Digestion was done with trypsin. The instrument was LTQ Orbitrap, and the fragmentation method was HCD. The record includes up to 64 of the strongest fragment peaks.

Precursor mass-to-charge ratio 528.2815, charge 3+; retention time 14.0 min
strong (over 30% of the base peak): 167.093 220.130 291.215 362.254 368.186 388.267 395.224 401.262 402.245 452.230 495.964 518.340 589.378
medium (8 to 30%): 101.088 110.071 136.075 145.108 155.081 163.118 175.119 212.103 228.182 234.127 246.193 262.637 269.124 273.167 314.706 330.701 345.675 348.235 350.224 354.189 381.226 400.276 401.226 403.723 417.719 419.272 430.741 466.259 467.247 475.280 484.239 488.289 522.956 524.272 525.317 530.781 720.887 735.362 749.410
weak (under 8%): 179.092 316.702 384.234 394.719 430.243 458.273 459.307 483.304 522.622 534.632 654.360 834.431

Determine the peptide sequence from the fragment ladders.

In neutral form, the 3+ precursor at m/z 528.2815 has a mass of 1581.823 Da.

We read the y series from the C-terminus, starting from water plus a proton (19.018):
y1 291.215: +272.197 = K(+144.10)
y2 419.272: +128.057 = Q
y3 518.340: +99.068 = V
y4 589.378: +71.038 = A
y5 749.410: +160.032 = C(+57.02)
Difference between MH+ and the last y ion: 833.42 = a gap (residues unknown)

b series | from N-terminus | start H+ (1.007):
b1 273.167: +272.160 = Q with the terminal +144.10
b2 467.247: +194.080 = H(+57.02)
b3 524.272: +57.025 = G
b5 735.362: +211.090 = a gap consistent with N + P
b6 834.431: +99.069 = V

That gives [iTRAQ4plex]-QH[Carbamidomethyl]G<gap 211.090>VC[Carbamidomethyl]AVQK[iTRAQ4plex]; these steps do not settle the rest.

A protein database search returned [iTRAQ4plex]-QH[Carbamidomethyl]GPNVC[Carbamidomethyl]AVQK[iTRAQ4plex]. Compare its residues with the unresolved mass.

211.090 Da is PN, whose residues add up to 211.096.
Total: 1581.829 Da calculated, 1581.823 Da from the precursor.

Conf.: 90%
Interpreted peaks: 110.07 [H immonium], 145.11 [cleaved tag], 155.08 [int(GP)], 212.10 [int(PN)], 234.13 [b2²⁺], 262.64 [b3²⁺], 269.12 [int(GPN)], 273.17 [b1], 291.22 [y1], 368.19 [b5²⁺], 401.26 [y2-H2O], 402.25 [y2-NH3], 417.72 [b6²⁺], 419.27 [y2], 467.25 [b2], 518.34 [y3], 524.27 [b3], 589.38 [y4], 735.36 [b5], 749.41 [y5], 834.43 [b6]